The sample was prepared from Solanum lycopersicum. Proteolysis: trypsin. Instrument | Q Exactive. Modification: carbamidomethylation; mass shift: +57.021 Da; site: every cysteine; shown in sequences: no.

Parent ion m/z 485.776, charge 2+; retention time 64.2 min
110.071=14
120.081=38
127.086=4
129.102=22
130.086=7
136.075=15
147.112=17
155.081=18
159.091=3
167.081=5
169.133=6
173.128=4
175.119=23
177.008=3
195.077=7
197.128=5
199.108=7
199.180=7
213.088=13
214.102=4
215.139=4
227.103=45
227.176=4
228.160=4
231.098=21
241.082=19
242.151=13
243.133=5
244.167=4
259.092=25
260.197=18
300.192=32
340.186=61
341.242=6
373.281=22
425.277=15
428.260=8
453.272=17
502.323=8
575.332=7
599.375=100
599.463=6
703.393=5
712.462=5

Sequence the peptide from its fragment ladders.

A precursor at m/z 485.776 with charge 2+ means a neutral mass of 969.537 Da.

y series from the C-terminal end, starting value H2O + H+ (19.018):
y1 147.112: +128.094 = K
y2 260.197: +113.085 = L/I
y3 373.281: +113.084 = L/I
y4 502.323: +129.042 = E
y5 599.375: +97.052 = P
y6 712.462: +113.087 = L/I
Intact peptide (MH+) less the final y ion: 258.08 = a mass that would fit E + E

These singly charged ions give only part of the sequence: [258.08 Da]LPELLK. L stands for leucine or isoleucine, which have the same mass.

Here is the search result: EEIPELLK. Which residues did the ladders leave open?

258.08: EE, 258.085 by calculation
Peptide mass: 969.538 Da (calculated).

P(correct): 0.99
Identified fragments: y1 (147.112), y2 (260.197), y3 (373.281), y4 (502.323), y5 (599.375), y5^2 (300.192), y6 (712.462), b2 (259.092), y1-H2O (129.102), y1-NH3 (130.086), b2-H2O (241.082), a2 (231.098), internal PE-CO (199.108), internal LL-CO (199.180), internal EI-CO (215.139), internal PE (227.103), internal LL (227.176), internal EI (243.133), internal EIP (340.186), internal IPEL (453.272)